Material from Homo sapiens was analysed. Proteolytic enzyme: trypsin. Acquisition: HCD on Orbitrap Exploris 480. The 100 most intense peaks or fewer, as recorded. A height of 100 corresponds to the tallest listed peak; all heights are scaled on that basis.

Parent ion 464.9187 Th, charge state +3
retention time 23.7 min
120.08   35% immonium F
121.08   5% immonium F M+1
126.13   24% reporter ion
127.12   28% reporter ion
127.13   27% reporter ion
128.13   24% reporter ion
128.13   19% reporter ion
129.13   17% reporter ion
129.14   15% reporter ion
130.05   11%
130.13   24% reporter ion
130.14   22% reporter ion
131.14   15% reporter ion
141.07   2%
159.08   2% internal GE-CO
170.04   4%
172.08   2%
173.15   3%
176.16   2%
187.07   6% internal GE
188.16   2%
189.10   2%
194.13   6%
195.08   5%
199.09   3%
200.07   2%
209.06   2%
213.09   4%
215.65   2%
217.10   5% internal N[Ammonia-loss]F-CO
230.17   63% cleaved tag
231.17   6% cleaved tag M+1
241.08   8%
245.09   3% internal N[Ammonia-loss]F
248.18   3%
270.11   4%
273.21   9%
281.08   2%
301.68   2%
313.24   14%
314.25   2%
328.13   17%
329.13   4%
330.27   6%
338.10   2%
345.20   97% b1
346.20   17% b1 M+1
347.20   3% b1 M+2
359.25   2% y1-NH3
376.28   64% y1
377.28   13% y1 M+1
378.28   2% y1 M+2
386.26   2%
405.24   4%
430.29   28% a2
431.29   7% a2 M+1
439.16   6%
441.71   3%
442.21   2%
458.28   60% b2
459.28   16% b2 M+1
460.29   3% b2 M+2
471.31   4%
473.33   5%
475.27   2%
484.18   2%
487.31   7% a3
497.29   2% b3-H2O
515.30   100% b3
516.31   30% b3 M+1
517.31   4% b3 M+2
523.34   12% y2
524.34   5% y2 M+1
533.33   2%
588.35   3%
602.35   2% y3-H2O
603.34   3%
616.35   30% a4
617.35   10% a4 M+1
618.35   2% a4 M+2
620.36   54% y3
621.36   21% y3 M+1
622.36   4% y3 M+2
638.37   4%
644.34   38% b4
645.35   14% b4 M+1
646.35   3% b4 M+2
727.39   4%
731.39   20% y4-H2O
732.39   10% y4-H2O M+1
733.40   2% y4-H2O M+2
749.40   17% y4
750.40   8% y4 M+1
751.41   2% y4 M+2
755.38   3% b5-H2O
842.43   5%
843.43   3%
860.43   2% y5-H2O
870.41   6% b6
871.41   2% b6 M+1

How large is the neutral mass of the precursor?
Subtract 1.00728 from the m/z and multiply the result by 3: 1391.734 Da.

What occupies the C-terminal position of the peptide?
Lysine, written K.

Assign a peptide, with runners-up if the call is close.
[TMT6plex]-DLGEEN[Ammonia-loss]FK[TMT6plex]
Chance of being right: 90%

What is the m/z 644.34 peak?
m/z 644.34, ion b4, the first 4 residues (DLGE), charge 1+.

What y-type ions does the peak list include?
y1, y2, y3 and y4.

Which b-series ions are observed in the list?
b1, b2, b3, b4 and b6.